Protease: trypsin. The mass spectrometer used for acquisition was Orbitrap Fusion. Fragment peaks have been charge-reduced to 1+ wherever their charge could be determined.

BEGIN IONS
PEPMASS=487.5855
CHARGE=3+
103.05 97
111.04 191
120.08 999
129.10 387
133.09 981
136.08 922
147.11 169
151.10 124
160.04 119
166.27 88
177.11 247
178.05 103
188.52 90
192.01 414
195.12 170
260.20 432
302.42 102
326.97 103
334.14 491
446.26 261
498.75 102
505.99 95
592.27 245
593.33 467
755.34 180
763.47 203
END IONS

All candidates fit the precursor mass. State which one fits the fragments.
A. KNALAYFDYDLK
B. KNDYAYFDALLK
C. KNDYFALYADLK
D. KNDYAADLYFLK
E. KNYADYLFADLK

The answer is E. Totals of matched b and y ions: 2 for A, 4 for B, 3 for C, 3 for D and 6 for E.

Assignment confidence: high
Explained peaks: 120.08 = immonium F, 136.08 = immonium Y, 334.14 = int(FAD), 593.33 = y5, 260.20 = y2, 129.10 = y1-H2O, 446.26 = y4, 592.27 = b5, 755.34 = b6, 147.11 = y1